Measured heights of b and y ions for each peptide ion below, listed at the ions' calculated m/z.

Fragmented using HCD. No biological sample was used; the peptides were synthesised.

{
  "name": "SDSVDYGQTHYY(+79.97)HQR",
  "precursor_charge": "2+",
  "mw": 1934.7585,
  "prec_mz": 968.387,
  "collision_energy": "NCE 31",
  "mz": [175.119, 290.098, 440.236, 504.194, 635.262, 683.266, 716.793, 774.307, 823.841, 846.329, 867.357, 983.388, 1084.436, 1090.444, 1269.516, 1432.579, 1547.606],
  "i": [8, 9, 23, 6, 31, 19, 100, 27, 18, 31, 38, 33, 34, 7, 28, 7, 8],
  "annotation": ["y1", "b3", "y3", "b5", "y9++", "y4", "y10++", "y11++", "y12++", "y5", "y13++", "y6", "y7", "b10", "y9", "y10", "y11"]
}

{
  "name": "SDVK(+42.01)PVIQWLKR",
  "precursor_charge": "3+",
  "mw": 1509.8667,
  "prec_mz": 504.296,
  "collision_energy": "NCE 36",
  "mz": [175.119, 203.066, 302.135, 303.214, 365.722, 416.298, 422.264, 471.798, 472.240, 520.324, 569.293, 602.377, 605.377, 668.361, 712.425, 730.436, 843.520, 942.588, 1039.641],
  "i": [25, 23, 8, 12, 3, 17, 15, 10, 6, 82, 2, 51, 20, 3, 5, 62, 100, 34, 62],
  "annotation": ["y1", "b2", "b3", "y2", "y5++", "y3", "y6++", "y7++", "b4", "y8++", "b5", "y4", "y9++", "b6", "y11++", "y5", "y6", "y7", "y8"]
}

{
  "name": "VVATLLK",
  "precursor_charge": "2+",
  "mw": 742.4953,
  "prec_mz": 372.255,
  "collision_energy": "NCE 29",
  "mz": [147.113, 199.144, 260.197, 270.181, 373.281, 474.329, 545.366, 644.434],
  "i": [26, 37, 63, 3, 23, 17, 100, 31],
  "annotation": ["y1", "b2", "y2", "b3", "y3", "y4", "y5", "y6"]
}

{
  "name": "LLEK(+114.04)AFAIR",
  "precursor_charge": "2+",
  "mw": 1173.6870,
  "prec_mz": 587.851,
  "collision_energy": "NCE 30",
  "mz": [175.119, 227.175, 288.203, 356.218, 359.240, 408.734, 410.245, 474.767, 506.309, 531.309, 577.346, 598.356, 669.393, 816.461, 819.484, 948.526, 1000.583, 1061.610],
  "i": [23, 32, 12, 2, 21, 3, 9, 21, 31, 39, 53, 6, 5, 7, 42, 100, 4, 11],
  "annotation": ["y1", "b2", "y2", "b3", "y3", "b6++", "y6++", "y7++", "y4", "y8++", "y5", "b4", "b5", "b6", "y6", "y7", "b8", "y8"]
}

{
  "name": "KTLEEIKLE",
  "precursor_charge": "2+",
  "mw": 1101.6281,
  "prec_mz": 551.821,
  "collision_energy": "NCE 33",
  "mz": [148.060, 230.150, 261.145, 343.234, 389.239, 472.277, 478.295, 502.324, 601.319, 631.366, 714.403, 760.409, 842.498, 873.493, 955.582, 974.540],
  "i": [42, 29, 71, 12, 83, 12, 29, 25, 42, 17, 100, 29, 50, 38, 8, 38],
  "annotation": ["y1", "b2", "y2", "b3", "y3", "b4", "b8++", "y4", "b5", "y5", "b6", "y6", "b7", "y7", "b8", "y8"]
}

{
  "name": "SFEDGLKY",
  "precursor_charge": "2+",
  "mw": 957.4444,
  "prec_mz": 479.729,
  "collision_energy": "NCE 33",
  "mz": [182.081, 235.108, 310.176, 364.150, 423.260, 436.213, 479.177, 480.282, 536.199, 595.309, 649.283, 724.351, 871.420],
  "i": [38, 59, 100, 5, 7, 5, 2, 36, 3, 41, 1, 87, 7],
  "annotation": ["y1", "b2", "y2", "b3", "y3", "y7++", "b4", "y4", "b5", "y5", "b6", "y6", "y7"]
}

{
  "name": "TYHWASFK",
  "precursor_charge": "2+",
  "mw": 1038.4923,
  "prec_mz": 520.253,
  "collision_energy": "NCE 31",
  "mz": [147.113, 265.118, 294.181, 381.213, 388.198, 402.177, 452.250, 469.730, 588.257, 638.330, 659.294, 746.326, 775.389, 893.394, 938.452],
  "i": [21, 6, 10, 12, 100, 30, 22, 15, 5, 51, 6, 6, 47, 1, 3],
  "annotation": ["y1", "b2", "y2", "y3", "y6++", "b3", "y4", "y7++", "b4", "y5", "b5", "b6", "y6", "b7", "y7"]
}

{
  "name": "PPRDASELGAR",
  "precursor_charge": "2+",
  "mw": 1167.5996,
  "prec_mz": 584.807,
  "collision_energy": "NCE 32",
  "mz": [175.119, 195.113, 246.156, 303.178, 351.214, 377.180, 416.262, 433.722, 462.233, 466.241, 487.754, 497.751, 536.281, 537.278, 545.304, 624.310, 632.336, 703.373, 753.353, 818.400, 866.437, 923.458, 974.501, 994.495, 1071.554],
  "i": [64, 6, 3, 6, 27, 7, 91, 7, 12, 27, 100, 7, 95, 6, 5, 5, 11, 46, 77, 60, 15, 18, 4, 44, 3],
  "annotation": ["y1", "b2", "y2", "y3", "b3", "b7++", "y4", "b8++", "b9++", "b4", "y9++", "b10++", "y10++", "b5", "y5", "b6", "y6", "y7", "b7", "y8", "b8", "b9", "y9", "b10", "y10"]
}

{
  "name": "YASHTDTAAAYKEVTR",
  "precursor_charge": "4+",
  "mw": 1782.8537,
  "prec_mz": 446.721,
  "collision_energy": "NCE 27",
  "mz": [175.119, 230.103, 235.108, 276.167, 316.690, 338.140, 375.235, 398.222, 433.740, 459.199, 469.259, 488.248, 504.278, 504.777, 517.258, 537.255, 540.937, 555.301, 612.815, 632.373, 663.338, 675.273, 731.868, 776.321, 795.436, 847.358, 866.473, 918.395, 937.510, 989.432, 1008.547],
  "i": [4, 1, 7, 3, 5, 2, 8, 6, 7, 2, 18, 26, 27, 7, 46, 1, 100, 8, 12, 12, 24, 1, 3, 2, 7, 3, 3, 2, 2, 4, 1],
  "annotation": ["y1", "b4++", "b2", "y2", "y5++", "b6++", "y3", "y6++", "y7++", "b4", "y8++", "y13+++", "y4", "y9++", "y14+++", "b15+++", "y15+++", "y10++", "y11++", "y5", "y12++", "b6", "y13++", "b7", "y6", "b8", "y7", "b9", "y8", "b10", "y9"]
}

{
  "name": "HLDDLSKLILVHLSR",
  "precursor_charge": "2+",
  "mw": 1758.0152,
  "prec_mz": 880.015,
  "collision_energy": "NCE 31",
  "mz": [175.119, 251.150, 262.151, 366.177, 375.235, 481.204, 512.294, 594.288, 611.362, 639.916, 681.320, 692.901, 697.430, 724.446, 754.943, 792.959, 809.415, 811.485, 837.531, 922.499, 950.615, 1035.583, 1078.709, 1148.667, 1165.742, 1247.736, 1278.826, 1384.795, 1393.853, 1497.879, 1508.880, 1621.964],
  "i": [16, 100, 11, 29, 12, 58, 55, 46, 36, 4, 23, 3, 5, 58, 35, 3, 29, 46, 58, 20, 77, 23, 39, 16, 74, 21, 37, 6, 31, 4, 98, 18],
  "annotation": ["y1", "b2", "y2", "b3", "y3", "b4", "y4", "b5", "y5", "y11++", "b6", "b12++", "y12++", "y6", "y13++", "b14++", "b7", "y14++", "y7", "b8", "y8", "b9", "y9", "b10", "y10", "b11", "y11", "b12", "y12", "b13", "y13", "y14"]
}

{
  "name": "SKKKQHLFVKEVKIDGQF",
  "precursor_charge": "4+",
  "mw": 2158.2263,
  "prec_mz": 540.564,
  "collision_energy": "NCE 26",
  "mz": [166.086, 216.134, 369.224, 408.924, 425.767, 451.938, 499.301, 527.659, 548.835, 565.354, 603.696, 612.882, 622.703, 648.707, 665.390, 677.404, 726.938],
  "i": [77, 5, 5, 2, 12, 7, 19, 2, 16, 7, 23, 9, 16, 7, 100, 2, 5],
  "annotation": ["y1", "b2", "b6++", "b10+++", "b7++", "b11+++", "b8++", "b13+++", "b9++", "b14+++", "b15+++", "b10++", "b16+++", "y16+++", "b17+++", "b11++", "b12++"]
}

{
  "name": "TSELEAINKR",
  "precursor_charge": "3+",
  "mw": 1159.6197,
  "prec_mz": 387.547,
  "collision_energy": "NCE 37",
  "mz": [175.119, 189.087, 209.132, 265.674, 301.193, 303.214, 318.130, 365.714, 417.257, 422.256, 530.341, 601.378, 730.421, 843.505],
  "i": [86, 54, 3, 4, 9, 21, 3, 4, 63, 6, 47, 100, 96, 34],
  "annotation": ["y1", "b2", "y3++", "y4++", "y5++", "y2", "b3", "y6++", "y3", "y7++", "y4", "y5", "y6", "y7"]
}